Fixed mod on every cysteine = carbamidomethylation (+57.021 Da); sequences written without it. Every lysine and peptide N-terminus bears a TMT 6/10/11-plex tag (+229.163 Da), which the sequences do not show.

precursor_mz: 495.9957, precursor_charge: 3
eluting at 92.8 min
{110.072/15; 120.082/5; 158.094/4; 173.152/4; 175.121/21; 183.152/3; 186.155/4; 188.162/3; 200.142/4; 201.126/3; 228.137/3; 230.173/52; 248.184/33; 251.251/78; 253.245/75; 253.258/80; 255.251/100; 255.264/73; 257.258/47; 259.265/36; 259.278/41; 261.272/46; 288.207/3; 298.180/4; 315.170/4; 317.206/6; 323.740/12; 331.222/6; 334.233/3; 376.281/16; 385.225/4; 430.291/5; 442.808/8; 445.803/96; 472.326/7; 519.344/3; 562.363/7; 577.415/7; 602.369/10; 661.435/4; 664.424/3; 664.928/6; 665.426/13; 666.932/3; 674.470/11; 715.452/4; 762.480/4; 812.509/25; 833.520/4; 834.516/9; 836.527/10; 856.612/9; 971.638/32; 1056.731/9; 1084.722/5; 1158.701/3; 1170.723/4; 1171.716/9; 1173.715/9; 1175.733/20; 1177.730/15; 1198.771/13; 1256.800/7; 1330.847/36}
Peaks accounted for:
158.094	y(1)-NH3
175.121	y(1)
230.173	intact tag
288.207	y(2)
317.206	b(1)
385.225	y(3)-NH3
442.808	b(4)++
602.369	y(5)
674.470	b(2)
715.452	y(6)
812.509	y(7)
971.638	b(5)
1056.731	a(6)
1084.722	b(6)
1198.771	b(7)
Ranking:
* SKPISINIR | 90%
Mods: only the fixed ones
Formula: C61[13C]8H122N16[15N]2O17
Precursor mass error: +14.0 ppm
Explained intensity: 17%
Bond coverage: 8 of 8
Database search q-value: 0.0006
Protein's organism: Mytilus galloprovincialis
Order not shown by the fragments: none

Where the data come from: Source species: Mytilus galloprovincialis. Protease used: trypsin. The peptides were measured on LTQ Orbitrap Elite.